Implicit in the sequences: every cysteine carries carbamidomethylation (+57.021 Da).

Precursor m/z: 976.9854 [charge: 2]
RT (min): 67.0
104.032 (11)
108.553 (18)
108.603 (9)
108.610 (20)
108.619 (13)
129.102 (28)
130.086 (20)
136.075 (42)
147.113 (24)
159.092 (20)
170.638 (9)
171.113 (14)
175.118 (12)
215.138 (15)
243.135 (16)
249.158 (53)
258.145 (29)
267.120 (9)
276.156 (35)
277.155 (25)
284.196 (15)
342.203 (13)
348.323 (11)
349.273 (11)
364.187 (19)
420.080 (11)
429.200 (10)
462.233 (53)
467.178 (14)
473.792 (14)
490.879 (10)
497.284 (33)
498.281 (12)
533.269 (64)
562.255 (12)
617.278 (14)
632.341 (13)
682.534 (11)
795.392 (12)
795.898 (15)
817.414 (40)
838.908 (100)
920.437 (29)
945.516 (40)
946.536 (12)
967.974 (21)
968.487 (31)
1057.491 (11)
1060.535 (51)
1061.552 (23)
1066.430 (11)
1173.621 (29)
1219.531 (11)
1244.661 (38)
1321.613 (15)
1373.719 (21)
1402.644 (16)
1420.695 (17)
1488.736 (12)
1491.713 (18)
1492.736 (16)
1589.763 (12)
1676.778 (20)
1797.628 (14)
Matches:
  LYSTDEALDKGQVAWEK (very strong)
Modified residues: none
Molecular formula: C87H133N21O30
Monoisotopic mass: 1951.9527 Da
Share of listed intensity explained: 68%
Identified fragments:
- y1, 147.11
- y2, 276.16
- y3, 462.23
- y4, 533.27
- y5, 632.34
- y7, 817.41
- y8, 945.52
- y9, 1060.54
- y10, 1173.62
- y11, 1244.66
- y12, 1373.72
- y13, 1488.74
- y14, 1589.76
- y14^2+, 795.39
- y15^2+, 838.91
- y16^2+, 920.44
- b2, 277.16
- b3, 364.19
- b12, 1321.61
- b13, 1420.70
- b14, 1491.71
- y1-H2O, 129.10
- y1-NH3, 130.09
- y2-H2O, 258.15
- b5-H2O, 562.26
- a2, 249.16
- parent-H2O^2+, 967.97
- internal VA, 171.11
- internal DEAL, 429.20
- internal YSTD, 467.18
- immonium Y, 136.08
- immonium W, 159.09
- y14^2+ iso1, 795.90

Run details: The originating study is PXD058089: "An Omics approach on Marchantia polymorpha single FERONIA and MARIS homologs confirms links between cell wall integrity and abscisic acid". The analysed material came from Marchantia polymorpha. The protein sample was treated with trypsin for digestion. Instrument used: Q Exactive Plus. Fragmentation used: HCD.